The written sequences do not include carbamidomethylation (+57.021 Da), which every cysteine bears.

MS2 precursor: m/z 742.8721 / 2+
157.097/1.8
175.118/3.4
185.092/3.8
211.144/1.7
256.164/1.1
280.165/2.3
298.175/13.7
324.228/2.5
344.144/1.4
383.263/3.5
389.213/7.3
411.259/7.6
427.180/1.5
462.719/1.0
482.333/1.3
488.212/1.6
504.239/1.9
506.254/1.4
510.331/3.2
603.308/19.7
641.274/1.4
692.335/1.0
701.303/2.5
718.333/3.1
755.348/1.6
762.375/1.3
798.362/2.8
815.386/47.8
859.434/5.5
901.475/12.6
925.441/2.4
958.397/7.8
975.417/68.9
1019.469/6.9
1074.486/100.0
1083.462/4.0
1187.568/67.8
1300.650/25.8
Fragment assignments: 175.12 (y1) | 389.21 (y3) | 504.24 (y4) | 603.31 (y5) | 718.33 (y6) | 815.39 (y7) | 975.42 (y8) | 488.21 (y8 2+) | 1074.49 (y9) | 1187.57 (y10) | 1300.65 (y11) | 185.09 (b2) | 298.18 (b3) | 411.26 (b4) | 510.33 (b5) | 701.30 (y6-NH3) | 798.36 (y7-NH3) | 958.40 (y8-NH3) | 280.17 (b3-H2O) | 157.10 (a2) | 383.26 (a4) | 482.33 (a5) | 211.14 (int PI) | 324.23 (int PII) | 427.18 (int PDVD) | 641.27 (int PDVDVD)
Rank 1: SPIIVCPDVDVDR (prob. 99%)
Molecular formula: C63H105N17O22S
Calculated monoisotopic mass: 1483.7341 Da
Precursor error: -3.0 ppm
Bonds covered: 10 of 12
From protein: Aldehyde dehydrogenase domain-containing protein (PPAR00522_LOCUS17301, A0A7S0VE95)
Neutral mass: 1483.730 Da
Residues the ladder does not order: S1-P2, V11-D12

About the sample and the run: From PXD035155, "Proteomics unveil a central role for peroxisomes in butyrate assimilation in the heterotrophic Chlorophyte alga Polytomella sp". The sample was taken from Polytomella sp. SAG 198.80. Experimental condition: strain: SAG 198.80; material: cells; medium: HBP medium with butyrate (1 gC/L); time: exponential growth phase. Cleaved with trypsin. Source instrument: Q Exactive HF.